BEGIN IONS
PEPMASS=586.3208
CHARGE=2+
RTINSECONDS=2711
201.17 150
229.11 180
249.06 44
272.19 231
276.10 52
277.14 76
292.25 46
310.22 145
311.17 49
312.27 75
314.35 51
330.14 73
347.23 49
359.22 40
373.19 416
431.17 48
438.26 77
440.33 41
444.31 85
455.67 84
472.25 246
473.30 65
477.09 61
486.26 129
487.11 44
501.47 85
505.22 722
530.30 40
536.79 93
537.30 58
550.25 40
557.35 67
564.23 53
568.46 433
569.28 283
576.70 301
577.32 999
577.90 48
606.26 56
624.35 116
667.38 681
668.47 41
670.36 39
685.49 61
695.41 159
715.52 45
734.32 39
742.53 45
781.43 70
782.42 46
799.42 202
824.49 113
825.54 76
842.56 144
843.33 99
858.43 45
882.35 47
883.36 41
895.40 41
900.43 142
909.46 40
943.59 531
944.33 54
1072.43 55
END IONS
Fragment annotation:
201.17: b(2)
272.19: y(2)
312.27: b(3)-NH3
373.19: y(3)
444.31: y(4)
486.26: y(9) 2+
557.35: y(5)
577.32: p-H2O 2+
685.49: y(6)
742.53: y(7)
781.43: b(8)-H2O
799.42: b(8)
900.43: b(9)
Peptide matches:
* SLQTGQLATPR	99%
Modified residues: none; Formula: C49H86N16O17; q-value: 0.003; Protein: Integrin alpha-2 domain-containing protein (AB1Y20_010409, A0AB34IRB7)

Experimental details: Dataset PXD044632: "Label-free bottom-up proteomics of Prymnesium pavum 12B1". The sample material stems from Prymnesium parvum. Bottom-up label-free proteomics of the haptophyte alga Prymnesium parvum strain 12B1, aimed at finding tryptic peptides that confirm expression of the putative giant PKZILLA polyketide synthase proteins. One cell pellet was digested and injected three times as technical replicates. Sample details: strain: 12B1; material: lyophilized cell pellet; extract: tryptic peptides (urea/SDS lysate). The digesting enzyme was trypsin. The measurements used Orbitrap Fusion as the mass spectrometer and CID for fragmentation. Fragment tolerance: 0.5 m/z.